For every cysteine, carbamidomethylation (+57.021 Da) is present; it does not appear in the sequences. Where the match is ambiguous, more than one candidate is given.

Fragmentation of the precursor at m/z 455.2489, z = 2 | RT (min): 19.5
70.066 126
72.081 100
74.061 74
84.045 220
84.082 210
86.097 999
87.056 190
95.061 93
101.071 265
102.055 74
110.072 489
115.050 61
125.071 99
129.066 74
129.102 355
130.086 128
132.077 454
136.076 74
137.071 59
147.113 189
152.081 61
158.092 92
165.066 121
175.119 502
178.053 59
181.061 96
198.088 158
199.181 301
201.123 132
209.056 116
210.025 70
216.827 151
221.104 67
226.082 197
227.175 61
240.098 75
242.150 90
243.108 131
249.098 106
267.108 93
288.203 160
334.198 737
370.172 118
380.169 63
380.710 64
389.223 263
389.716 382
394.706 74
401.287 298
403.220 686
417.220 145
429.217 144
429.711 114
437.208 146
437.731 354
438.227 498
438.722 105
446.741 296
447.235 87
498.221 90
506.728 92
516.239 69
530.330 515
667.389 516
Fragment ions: [(175.119, "y1 +R"), (288.203, "y2 +I"), (401.287, "y3 +I"), (530.330, "y4 +E"), (667.389, "y5 +H"), (334.198, "y5++"), (243.108, "b2 +NQ"), (380.169, "b3 +H"), (158.092, "y1-NH3"), (389.223, "y6-H2O++"), (389.716, "y6-NH3++"), (226.082, "b2-NH3"), (87.056, "a1"), (199.181, "int(II-CO)"), (227.175, "int(II)"), (249.098, "int(HE-H2O)"), (267.108, "int(HE)"), (84.045, "imm E-H2O"), (86.097, "imm L/I"), (101.071, "imm Q"), (102.055, "imm E"), (110.072, "imm H")]
Best hit: NQHEIIR 0.99
Formula: C38H64N14O12 | Monoisotopic mass: 908.4828 Da | Matched intensity: 51% | Bond coverage: 5 of 6 | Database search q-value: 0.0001 | Protein match: Protein diaphanous homolog 1 (Diaph1, O08808) | Organism: Mus musculus | Neutral mass: 908.483 Da

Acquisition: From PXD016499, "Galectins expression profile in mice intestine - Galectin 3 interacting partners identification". Organism: Mus musculus. Recorded for this sample: strain: C57BL/6; material: jejunum enterocytes. Enzymatic digestion was performed using trypsin. Fragment ions were generated by HCD.